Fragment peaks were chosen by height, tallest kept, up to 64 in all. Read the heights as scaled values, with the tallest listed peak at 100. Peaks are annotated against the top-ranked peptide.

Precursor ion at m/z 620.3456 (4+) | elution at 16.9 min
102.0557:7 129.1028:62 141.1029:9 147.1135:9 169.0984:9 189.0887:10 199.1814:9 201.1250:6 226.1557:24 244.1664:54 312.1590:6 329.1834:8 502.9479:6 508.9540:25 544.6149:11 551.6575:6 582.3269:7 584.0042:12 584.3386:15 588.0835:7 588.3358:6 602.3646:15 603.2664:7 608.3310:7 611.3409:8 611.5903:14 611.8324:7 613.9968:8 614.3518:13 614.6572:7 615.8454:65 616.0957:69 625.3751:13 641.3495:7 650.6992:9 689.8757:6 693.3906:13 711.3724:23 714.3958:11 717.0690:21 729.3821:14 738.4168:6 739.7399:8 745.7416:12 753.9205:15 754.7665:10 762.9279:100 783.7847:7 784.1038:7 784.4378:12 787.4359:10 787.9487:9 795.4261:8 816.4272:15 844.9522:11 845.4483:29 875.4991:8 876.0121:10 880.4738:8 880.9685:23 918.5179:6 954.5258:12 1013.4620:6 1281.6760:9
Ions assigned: 147.11: y1, 244.17: y2, 614.35: y11++, 714.40: y13++, 762.93: y14++, 508.95: y14+++, 551.66: y15+++, 875.50: y16++, 584.00: y16+++, 650.70: y18+++, 693.39: y19+++, 717.07: y20+++, 754.77: y21+++, 783.78: y22+++, 588.08: y22++++, 729.38: b7, 954.53: b9, 753.92: b14++, 502.95: b14+++, 745.74: b21+++, 129.10: y1-H2O, 226.16: y2-H2O, 625.38: y6-H2O, 312.16: b3-H2O, 582.33: b6-H2O, 711.37: b7-H2O, 102.06: a1, 189.09: a2, 615.85: precursor-H2O++++, 616.10: precursor-NH3++++, 141.10: internal PA-CO, 169.10: internal PA, 201.13: internal SI, 329.18: internal KAE, 584.34: y16+++ iso1, 588.34: y22++++ iso1
Match: ESIAKAEPKPAEVRESIAKAEPK 0.99
Modified residues: none; Elemental formula: C108H184N30O36; Calculated monoisotopic mass: 2477.3490 Da; Bond coverage: 13 of 22; Protein: Beta-defensin antibiotic antimicrobial defensin beta signal defensin bd-32 defb-32 (DEACI_2519, A0A8S0W8J0); Measured neutral mass: 2477.353 Da; Order not shown by the fragments: A6-E7, A11-E12, V13-R14, E15-E21

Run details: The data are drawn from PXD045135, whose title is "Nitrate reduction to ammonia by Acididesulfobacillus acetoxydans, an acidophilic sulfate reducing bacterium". Sample from Acididesulfobacillus acetoxydans. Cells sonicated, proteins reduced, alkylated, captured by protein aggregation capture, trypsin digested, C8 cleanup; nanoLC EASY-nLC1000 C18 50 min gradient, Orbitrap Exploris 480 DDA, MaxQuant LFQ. Recorded for this sample: strain: DSM 29876; material: cells; medium: anoxic basal medium with glycerol and yeast extract; time: mid-exponential phase; treatment: sulfate as electron acceptor (20 mM sulfate). Protease for the digest: trypsin. Spectra from Orbitrap Exploris 480, fragmentation method HCD.